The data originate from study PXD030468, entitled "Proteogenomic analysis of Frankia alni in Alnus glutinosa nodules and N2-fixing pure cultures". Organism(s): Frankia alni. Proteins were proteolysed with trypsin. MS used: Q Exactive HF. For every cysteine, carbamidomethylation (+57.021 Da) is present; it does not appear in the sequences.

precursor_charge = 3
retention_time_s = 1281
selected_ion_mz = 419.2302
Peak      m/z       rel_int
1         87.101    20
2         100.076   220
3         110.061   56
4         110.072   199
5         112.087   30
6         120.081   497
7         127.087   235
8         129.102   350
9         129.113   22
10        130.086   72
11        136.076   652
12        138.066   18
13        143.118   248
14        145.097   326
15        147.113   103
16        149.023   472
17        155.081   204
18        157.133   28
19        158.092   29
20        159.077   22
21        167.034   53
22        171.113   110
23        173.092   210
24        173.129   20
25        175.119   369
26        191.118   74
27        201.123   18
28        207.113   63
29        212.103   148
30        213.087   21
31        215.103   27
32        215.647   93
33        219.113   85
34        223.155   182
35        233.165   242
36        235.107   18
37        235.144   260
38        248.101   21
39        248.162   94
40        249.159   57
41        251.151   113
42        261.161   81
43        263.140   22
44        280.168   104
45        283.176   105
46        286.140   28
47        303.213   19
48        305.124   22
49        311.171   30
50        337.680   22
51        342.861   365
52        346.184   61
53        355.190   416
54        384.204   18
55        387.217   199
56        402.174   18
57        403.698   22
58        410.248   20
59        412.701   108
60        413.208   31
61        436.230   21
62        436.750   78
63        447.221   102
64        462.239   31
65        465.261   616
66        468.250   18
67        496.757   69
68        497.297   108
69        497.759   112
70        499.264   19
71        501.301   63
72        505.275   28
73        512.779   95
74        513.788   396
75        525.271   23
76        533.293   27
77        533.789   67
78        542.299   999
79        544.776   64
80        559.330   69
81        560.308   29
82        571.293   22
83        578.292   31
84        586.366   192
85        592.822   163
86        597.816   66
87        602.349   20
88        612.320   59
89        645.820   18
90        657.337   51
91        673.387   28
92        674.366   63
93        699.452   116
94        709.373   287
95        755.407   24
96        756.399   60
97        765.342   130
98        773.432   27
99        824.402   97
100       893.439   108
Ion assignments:
ion	m/z
y1+ +R	175.119
y3++ +VR	215.647
y4+ +E	559.330
y4++	280.168
y5++ +D	337.680
y6+ +V	773.432
y6++	387.217
y7++ +V	436.750
y8++ +G	465.261
y9++ +P	513.788
y9+++	342.861
y10++ +G	542.299
y11++ +T	592.822
b2+ +AT	173.092
y1-NH3+	158.092
y5-NH3+	657.337
y6-NH3+	756.399
y9-NH3++	505.275
y10-H2O++	533.293
y10-NH3++	533.789
b2-H2O+	155.081
b3-H2O+	212.103
a2+	145.097
internal-GPGV	311.171
Imm-R-NH3	112.087
Imm-R	129.113
Top hit: ATGPGVVDEVRR
Certainty: confident
Elemental formula: C52H90N18O18
Backbone bonds with an ion: 10 of 11
Measured neutral mass: 1254.669 Da